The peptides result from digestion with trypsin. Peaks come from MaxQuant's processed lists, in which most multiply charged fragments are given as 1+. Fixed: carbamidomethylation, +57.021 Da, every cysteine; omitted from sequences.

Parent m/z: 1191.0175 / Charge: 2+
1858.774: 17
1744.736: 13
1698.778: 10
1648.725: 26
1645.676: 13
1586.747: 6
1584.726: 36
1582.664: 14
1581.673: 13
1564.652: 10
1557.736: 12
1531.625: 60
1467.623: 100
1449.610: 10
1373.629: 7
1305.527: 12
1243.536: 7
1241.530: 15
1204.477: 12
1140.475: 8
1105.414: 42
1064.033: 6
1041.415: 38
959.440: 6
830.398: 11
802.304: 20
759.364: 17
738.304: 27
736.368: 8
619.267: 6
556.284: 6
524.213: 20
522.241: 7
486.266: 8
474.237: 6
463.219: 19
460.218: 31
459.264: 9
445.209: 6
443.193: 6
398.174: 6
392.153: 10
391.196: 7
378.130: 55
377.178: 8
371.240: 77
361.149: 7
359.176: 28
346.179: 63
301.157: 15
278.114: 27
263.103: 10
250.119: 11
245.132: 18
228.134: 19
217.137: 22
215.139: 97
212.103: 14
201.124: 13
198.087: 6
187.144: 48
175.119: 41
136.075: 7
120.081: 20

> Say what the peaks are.
175.119 y1+
377.178 y3+
524.213 y4+
802.304 y6+
1105.414 y9+
1204.477 y10+
1305.527 y11+
1531.625 y13+
1645.676 y14+
215.139 b2+
346.179 b3+
459.264 b4+
736.368 b6+
460.218 y4-CH4SO+
738.304 y6-CH4SO+
1041.415 y9-CH4SO+
1140.475 y10-CH4SO+
1241.530 y11-CH4SO+
1467.623 y13-CH4SO+
1581.673 y14-CH4SO+
1744.736 y15-CH4SO+
1858.774 y16-CH4SO+
556.284 b5-NH3+
187.144 a2+
359.176 internal MIN
391.196 internal INY
392.153 internal NYN
522.241 internal MINY
136.075 imm Y
1582.664 y14-CH4SO+ M+1

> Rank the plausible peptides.
TIMINYNPETVSTDYDM[Oxidation]SDR
P(correct): 99%

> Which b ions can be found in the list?
b2, b3, b4 and b6.

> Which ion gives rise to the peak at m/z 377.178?
You are looking at y3+ at m/z 377.178, which corresponds to the last 3 residues (SDR), charge 1+.

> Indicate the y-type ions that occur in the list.
y1, y3, y4, y6, y9, y10, y11, y13 and y14.